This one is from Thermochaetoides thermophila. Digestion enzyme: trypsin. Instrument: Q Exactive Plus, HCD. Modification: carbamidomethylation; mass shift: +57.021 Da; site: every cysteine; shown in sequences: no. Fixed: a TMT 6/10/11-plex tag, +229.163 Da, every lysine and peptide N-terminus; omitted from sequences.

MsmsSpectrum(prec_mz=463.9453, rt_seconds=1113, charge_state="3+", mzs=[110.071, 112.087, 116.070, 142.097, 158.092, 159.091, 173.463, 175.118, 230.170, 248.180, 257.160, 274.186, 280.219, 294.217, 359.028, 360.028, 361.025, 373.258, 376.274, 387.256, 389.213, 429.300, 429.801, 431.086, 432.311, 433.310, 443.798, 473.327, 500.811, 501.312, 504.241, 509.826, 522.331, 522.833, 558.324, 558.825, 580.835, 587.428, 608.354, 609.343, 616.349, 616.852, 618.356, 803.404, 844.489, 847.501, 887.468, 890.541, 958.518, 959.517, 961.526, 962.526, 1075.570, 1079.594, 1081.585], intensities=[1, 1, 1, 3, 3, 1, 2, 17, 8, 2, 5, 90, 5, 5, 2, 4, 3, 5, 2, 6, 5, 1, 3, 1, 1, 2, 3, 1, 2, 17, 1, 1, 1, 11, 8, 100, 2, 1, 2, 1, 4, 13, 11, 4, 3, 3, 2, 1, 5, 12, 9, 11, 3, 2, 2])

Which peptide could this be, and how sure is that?
KWIDDVR (confident, 99%)

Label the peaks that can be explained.
175.118 is y1; 274.186 is y2; 389.213 is y3; 504.241 is y4; 803.404 is y6; 587.428 is b1; 294.217 is b1^2; 387.256 is b2^2; 443.798 is b3^2; 501.312 is b4^2; 558.825 is b5^2; 608.354 is b6^2; 158.092 is y1-17; 257.160 is y2-17; 112.087 is immonium R-17; 159.091 is immonium W; 230.170 is cleaved tag

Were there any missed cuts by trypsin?
1 altogether: after K1.

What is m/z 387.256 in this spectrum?
mz=387.256; ion=b2^2; description=the first 2 residues (KW), charge 2+